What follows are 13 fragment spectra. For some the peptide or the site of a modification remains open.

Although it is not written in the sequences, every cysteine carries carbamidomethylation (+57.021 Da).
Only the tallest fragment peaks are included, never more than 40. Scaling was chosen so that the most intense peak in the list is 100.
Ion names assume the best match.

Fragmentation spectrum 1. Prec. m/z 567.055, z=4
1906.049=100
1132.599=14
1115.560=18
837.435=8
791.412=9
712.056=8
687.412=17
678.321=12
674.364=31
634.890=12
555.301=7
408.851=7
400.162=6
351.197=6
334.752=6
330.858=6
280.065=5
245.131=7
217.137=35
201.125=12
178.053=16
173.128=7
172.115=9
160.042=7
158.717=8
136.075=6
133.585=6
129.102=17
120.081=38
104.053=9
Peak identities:
- 687.412: y6
- 1906.049: y17
- 674.364: y18^3
- 712.056: y19^3
- 245.131: b2
- 217.137: a2
- 104.053: Imm-M
Proposed sequence: MLDPNLLRNEPDAVAEKLAR
Certainty: tentative, 60%
Close rivals: none in contention

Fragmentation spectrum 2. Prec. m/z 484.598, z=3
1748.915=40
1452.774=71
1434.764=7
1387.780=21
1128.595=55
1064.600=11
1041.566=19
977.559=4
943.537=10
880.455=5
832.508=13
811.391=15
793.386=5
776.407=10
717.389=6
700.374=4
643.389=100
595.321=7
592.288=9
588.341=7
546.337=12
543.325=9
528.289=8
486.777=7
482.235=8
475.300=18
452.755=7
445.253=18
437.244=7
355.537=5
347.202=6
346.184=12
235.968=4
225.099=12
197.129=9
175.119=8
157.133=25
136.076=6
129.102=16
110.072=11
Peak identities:
- 175.119: y1
- 346.184: y3
- 445.253: y4
- 592.288: y5
- 776.407: y7
- 452.755: y8^2
- 1041.566: y9
- 1128.595: y10
- 528.289: y5-CH4SO
- 977.559: y9-CH4SO
- 1064.600: y10-CH4SO
- 943.537: b9-CH4SO
- 197.129: a2
- 110.072: Imm-H
Proposed sequence: (pyro)-QLVSHKAIM(ox)VNGR
Certainty: confident, 99%
Close rivals: none in contention
Mods: cyclisation to pyroglutamate on the N-terminus and oxidation on M9; Matched intensity: 30%; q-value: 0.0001

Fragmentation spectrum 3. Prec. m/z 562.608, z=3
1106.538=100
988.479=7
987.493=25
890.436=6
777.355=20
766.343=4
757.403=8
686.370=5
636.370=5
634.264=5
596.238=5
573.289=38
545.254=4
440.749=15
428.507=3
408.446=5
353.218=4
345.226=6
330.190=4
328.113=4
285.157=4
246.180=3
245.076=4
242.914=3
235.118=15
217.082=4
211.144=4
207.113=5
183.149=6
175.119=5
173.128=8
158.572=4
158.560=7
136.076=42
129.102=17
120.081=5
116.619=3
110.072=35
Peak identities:
- 246.180: y2
- 573.289: y5
- 686.370: y6
- 757.403: y7
- 596.238: b5
- 766.343: b7
- 129.102: y1-H2O
- 328.113: int. PDD
- 136.076: Imm-Y
Proposed sequence: M(ox)GDYIVAYALPDDVK
Certainty: fairly confident, 90%
Close rivals: none in contention
Mods: oxidation on M1; Matched intensity: 28%; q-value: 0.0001

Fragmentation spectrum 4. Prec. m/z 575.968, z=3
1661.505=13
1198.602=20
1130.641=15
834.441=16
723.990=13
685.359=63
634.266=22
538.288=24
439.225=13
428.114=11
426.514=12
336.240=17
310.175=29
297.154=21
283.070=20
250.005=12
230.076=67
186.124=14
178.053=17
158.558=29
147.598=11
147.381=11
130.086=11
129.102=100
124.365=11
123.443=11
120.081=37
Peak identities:
- 310.175: y2
- 439.225: y3
- 538.288: y4
- 685.359: y5
- 1198.602: y10
- 230.076: b2
- 129.102: y1-H2O
- 130.086: y1-NH3
- 186.124: int. GK
- 120.081: Imm-F
Proposed sequence: DNIGKPMATLFVEYK
Certainty: fairly confident, 90%
Close rivals: none in contention
Mods: none; Matched intensity: 59%; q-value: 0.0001

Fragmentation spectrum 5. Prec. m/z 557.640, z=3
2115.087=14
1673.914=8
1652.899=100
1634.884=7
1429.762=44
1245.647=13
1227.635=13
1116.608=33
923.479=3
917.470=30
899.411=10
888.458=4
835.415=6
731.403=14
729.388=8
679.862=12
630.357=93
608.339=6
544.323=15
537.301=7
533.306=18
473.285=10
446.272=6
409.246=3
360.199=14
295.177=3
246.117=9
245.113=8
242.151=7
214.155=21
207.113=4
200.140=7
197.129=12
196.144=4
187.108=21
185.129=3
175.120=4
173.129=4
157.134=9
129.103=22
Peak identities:
- 175.120: y1
- 446.272: y4
- 533.306: y5
- 630.357: y6
- 731.403: y7
- 917.470: y9
- 1116.608: y11
- 1245.647: y12
- 679.862: y13^2
- 1429.762: y14
- 242.151: b2
- 1227.635: y12-H2O
- 295.177: b3-H2O
- 409.246: b4-NH3
- 537.301: b5-H2O
- 608.339: b6-H2O
- 923.479: b9-NH3
- 214.155: a2
- 157.134: int. LA-CO
- 185.129: int. LA
- 200.140: int. AK
Proposed sequence: QLALEAKGETPSAVTR
Certainty: confident, 99%
Close rivals: none in contention
Mods: none; Matched intensity: 56%; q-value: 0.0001

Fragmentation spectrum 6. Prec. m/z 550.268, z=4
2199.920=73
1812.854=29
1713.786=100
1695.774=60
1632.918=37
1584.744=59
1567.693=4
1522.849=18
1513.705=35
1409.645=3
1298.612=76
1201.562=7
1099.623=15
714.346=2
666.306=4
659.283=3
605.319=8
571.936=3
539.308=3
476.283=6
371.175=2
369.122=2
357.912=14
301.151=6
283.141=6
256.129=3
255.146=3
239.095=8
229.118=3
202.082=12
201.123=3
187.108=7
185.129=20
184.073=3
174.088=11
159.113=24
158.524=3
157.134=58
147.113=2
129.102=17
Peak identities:
- 147.113: y1
- 1201.562: y10
- 1298.612: y11
- 1513.705: y13
- 1584.744: y14
- 1713.786: y15
- 571.936: y15^3
- 1812.854: y16
- 185.129: b2
- 129.102: y1-H2O
- 201.123: y2-NH3
- 1409.645: y12-NH3
- 1695.774: y15-H2O
- 157.134: a2
- 159.113: int. SV-CO
- 174.088: int. NS-CO
- 184.073: int. NS-H2O
- 187.108: int. SV
- 202.082: int. NS
- 229.118: int. VE
- 283.141: int. NSV-H2O
- 301.151: int. NSV
Proposed sequence: ALNSVEASQPHQDQMEKSAK
Certainty: fairly confident, 90%
Close rivals: none in contention
Mods: none; Matched intensity: 72%; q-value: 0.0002

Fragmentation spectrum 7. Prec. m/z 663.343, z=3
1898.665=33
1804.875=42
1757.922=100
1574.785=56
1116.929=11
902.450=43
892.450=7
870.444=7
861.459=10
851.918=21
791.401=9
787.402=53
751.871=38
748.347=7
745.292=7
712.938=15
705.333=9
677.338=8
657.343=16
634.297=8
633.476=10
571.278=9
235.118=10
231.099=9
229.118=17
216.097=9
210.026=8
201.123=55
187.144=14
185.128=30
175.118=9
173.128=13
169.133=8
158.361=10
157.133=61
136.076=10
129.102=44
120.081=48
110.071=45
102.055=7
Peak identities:
- 677.338: y5
- 861.459: y7
- 787.402: y14^2
- 851.918: y15^2
- 902.450: y16^2
- 185.128: b2
- 129.102: y1-H2O
- 157.133: a2
- 657.343: precursor-H2O^3
- 102.055: Imm-E
Proposed sequence: ALTEANGDIELAIENMRK
Certainty: fairly confident, 90%
Close rivals: none in contention
Mods: none; Matched intensity: 32%; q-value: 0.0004

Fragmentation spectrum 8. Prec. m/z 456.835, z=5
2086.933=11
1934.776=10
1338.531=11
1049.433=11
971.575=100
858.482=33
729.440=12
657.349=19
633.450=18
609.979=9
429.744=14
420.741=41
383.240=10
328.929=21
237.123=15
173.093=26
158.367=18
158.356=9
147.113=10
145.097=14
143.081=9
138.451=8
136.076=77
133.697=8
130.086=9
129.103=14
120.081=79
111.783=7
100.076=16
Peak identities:
- 147.113: y1
- 383.240: y3
- 729.440: y6
- 858.482: y7
- 429.744: y7^2
- 971.575: y8
- 173.093: b2
- 1049.433: b9
- 129.103: y1-H2O
- 130.086: y1-NH3
- 420.741: y7-H2O^2
- 145.097: a2
- 120.081: Imm-F
- 136.076: Imm-Y
Proposed sequence: ATYTQTHMDFIIEAFKHVK
Certainty: fairly confident, 90%
Close rivals: none in contention
Mods: none; Matched intensity: 70%; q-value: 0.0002

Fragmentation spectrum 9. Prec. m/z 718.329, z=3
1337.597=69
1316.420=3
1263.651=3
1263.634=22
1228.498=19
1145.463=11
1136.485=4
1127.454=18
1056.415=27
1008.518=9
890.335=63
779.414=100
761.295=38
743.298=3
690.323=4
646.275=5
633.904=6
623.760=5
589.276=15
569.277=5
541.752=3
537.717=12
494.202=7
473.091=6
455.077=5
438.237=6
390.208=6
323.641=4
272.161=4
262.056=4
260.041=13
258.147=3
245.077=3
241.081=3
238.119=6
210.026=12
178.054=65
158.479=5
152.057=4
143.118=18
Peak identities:
- 438.237: y3
- 569.277: y4
- 779.414: y6
- 390.208: y6^2
- 1008.518: y8
- 1263.634: y11
- 646.275: b6
- 323.641: b6^2
- 761.295: b7
- 890.335: b8
- 494.202: b9^2
- 537.717: b10^2
- 1145.463: b11
- 623.760: b12^2
- 258.147: y2-NH3
- 743.298: b7-H2O
- 1056.415: b10-H2O
- 1127.454: b11-H2O
- 1228.498: b12-H2O
- 245.077: int. DE
Proposed sequence: HGHNEADEPSATQPLMYQK
Certainty: confident, 99%
Close rivals: none in contention
Mods: none; Matched intensity: 59%; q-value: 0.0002

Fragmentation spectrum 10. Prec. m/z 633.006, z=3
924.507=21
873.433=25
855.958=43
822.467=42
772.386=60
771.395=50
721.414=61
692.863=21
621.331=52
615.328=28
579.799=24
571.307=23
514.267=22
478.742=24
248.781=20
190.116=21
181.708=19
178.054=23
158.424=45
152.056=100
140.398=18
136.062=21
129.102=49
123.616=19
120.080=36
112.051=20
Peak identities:
- 721.414: y7
- 822.467: y8
- 692.863: y14^2
- 772.386: b8
- 873.433: b9
- 129.102: y1-H2O
- 478.742: b10-H2O^2
- 120.080: Imm-F
Proposed sequence: GIRDATSATTTTSLGGLFK
Certainty: fairly confident, 90%
Close rivals: none in contention
Mods: none; Matched intensity: 36%; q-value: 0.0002

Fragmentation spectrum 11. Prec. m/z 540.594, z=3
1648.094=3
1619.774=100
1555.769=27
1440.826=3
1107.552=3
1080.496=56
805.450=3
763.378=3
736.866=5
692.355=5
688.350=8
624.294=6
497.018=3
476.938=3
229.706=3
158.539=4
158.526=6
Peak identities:
- 624.294: y10^2
- 688.350: y11^2
- 736.866: y12^2
- 1619.774: precursor
Proposed sequence: M(ox)PKEELAEEESRR
Certainty: fairly confident, 90%
Close rivals: none in contention
Mods: oxidation on M1; Matched intensity: 50%; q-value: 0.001

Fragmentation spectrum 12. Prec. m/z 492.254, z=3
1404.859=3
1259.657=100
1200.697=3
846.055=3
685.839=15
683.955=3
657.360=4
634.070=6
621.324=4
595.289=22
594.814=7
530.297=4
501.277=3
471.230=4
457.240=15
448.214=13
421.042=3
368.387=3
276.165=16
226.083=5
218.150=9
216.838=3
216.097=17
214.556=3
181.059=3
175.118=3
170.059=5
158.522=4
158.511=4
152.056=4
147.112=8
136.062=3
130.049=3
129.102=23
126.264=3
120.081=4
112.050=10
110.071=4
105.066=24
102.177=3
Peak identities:
- 147.112: y1
- 218.150: y2
- 530.297: y9^2
- 594.814: y10^2
- 1259.657: y11
- 216.097: b2
- 129.102: y1-H2O
- 621.324: y11-H2O^2
Proposed sequence: SQAEQVRDELTAK
Certainty: fairly confident, 90%
Close rivals: none in contention
Mods: none; Matched intensity: 45%; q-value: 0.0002

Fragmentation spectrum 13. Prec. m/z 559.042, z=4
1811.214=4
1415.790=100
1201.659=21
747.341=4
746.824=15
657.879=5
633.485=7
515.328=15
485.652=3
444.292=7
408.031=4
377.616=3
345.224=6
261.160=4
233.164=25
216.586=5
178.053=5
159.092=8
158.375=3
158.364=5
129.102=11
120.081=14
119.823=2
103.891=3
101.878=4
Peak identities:
- 345.224: y3
- 444.292: y4
- 515.328: y5
- 746.824: b14^2
- 159.092: Imm-W
Proposed sequence: TKESDKWGAASSEDLLAVIGR
Certainty: tentative, 60%
Close rivals: none in contention

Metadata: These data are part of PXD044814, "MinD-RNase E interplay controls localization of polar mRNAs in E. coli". This sample is of Escherichia coli origin. Digestion: trypsin. For these measurements the instrument was Q Exactive Plus. The peak lists were processed by MaxQuant, which moves fragments of known charge to their 1+ m/z.